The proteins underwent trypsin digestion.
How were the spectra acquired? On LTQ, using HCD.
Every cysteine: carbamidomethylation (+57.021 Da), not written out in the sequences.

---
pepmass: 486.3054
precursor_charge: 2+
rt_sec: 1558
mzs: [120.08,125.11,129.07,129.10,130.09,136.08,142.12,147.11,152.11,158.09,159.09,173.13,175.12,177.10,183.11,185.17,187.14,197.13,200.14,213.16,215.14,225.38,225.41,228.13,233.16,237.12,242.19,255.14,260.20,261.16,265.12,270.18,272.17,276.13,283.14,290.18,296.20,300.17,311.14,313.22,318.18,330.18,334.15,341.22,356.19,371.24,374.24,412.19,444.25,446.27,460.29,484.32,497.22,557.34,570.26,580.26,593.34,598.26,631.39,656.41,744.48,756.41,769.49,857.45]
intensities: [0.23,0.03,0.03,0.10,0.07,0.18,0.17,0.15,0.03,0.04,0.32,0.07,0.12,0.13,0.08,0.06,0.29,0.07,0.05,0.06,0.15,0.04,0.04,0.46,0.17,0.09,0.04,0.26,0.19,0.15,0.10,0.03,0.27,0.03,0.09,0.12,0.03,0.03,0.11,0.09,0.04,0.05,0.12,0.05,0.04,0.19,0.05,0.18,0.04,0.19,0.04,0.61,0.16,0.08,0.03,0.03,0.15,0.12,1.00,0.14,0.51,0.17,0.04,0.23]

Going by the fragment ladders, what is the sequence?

The neutral mass is 970.596 Da for the 2+ precursor at m/z 486.3054.

Stepping through the y ions from the C-terminus, beginning from water plus a proton (19.018):
y1 175.12: +156.10 = R
y2 272.17: +97.05 = P
y3 371.24: +99.07 = V
y4 484.32: +113.08 = L/I
y5 631.39: +147.07 = F
y6 744.48: +113.09 = L/I
Whole peptide (MH+) minus the last y ion: 227.12 = possibly A + R, or L/I + N, or Q + V

b series, N-terminal end first, starting from the mass of a proton (1.007):
b 129.07: +128.06 = possibly Q, or A + G
b 228.13: +99.06 = V
b 341.22: +113.09 = L/I

Together the steps give {128.06}VLFLVPR, with each open stretch written as its mass. Leu and Ile weigh the same, so both are written L.

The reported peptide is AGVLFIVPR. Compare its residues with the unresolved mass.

Gap 128.06 -> AG (128.059)
Its calculated mass is 970.596 Da, and the precursor gives 970.596.

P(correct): 0.99
What each peak is: y(1) (175.12), y(2) (272.17), y(3) (371.24), y(4) (484.32), y(5) (631.39), y(6) (744.48), b(2) (129.07), b(3) (228.13), b(4) (341.22), y(1)-NH3 (158.09), y(2)-NH3 (255.14), a(3) (200.14), a(4) (313.22), internal VL-CO (185.17), internal VP (197.13), internal VL (213.16), internal LF-CO (233.16), internal LF (261.16), internal GVL (270.18), internal LFI (374.24), imm. F (120.08)